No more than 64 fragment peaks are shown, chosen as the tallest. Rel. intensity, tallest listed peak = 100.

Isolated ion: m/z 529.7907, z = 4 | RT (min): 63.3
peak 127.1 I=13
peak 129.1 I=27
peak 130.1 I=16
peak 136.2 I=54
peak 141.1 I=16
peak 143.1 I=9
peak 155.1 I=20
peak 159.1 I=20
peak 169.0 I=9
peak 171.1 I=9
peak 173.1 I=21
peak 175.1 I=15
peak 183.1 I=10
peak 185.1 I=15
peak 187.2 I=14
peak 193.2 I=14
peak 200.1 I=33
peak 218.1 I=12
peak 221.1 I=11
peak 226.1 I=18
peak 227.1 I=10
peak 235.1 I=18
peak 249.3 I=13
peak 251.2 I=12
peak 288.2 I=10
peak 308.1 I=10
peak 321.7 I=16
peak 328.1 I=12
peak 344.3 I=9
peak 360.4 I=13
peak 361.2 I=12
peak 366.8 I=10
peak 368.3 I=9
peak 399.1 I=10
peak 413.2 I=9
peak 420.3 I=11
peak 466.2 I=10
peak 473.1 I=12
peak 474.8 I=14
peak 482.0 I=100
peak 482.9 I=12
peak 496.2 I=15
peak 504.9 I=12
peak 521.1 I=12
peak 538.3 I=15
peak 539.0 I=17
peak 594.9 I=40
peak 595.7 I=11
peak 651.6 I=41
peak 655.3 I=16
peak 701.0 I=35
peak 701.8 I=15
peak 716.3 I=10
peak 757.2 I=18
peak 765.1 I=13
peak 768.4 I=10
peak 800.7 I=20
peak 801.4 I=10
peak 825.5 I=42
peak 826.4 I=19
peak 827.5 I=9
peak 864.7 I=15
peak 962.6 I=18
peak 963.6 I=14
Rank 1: YGPAGAAQVLLIHGLTGHGQR, probability 0.99
Theoretical neutral mass: 2115.1338 Da; Precursor mass error: -0.0 ppm; Share of listed intensity explained: 46%; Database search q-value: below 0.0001; Order not shown by the fragments: Y1-G2, P3-A4, G5-A6, T16-G17, G19-Q20
Fragment annotation:
175.1: y1
360.4: y3
249.3: y4++
655.3: y6
768.4: y7
825.5: y8
482.0: y9++
538.3: y10++
594.9: y11++
651.6: y12++
701.0: y13++
765.1: y14++
800.7: y15++
864.7: y17++
221.1: b2
716.3: b8
193.2: a2
962.6: y9 or b20-H2O++
136.2: imm(Y)
826.4: y8 isotope

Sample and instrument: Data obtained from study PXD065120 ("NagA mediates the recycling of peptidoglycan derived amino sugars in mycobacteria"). The sample under study is from Mycolicibacterium smegmatis. Sample details: material: whole cells; medium: Middlebrook 7H9; time: mid-exponential phase (OD600 0.8); genotype: wild type. The enzyme used for digestion was trypsin. Run on Orbitrap Fusion. Fragment masses are of low resolution, good to about 0.5 m/z.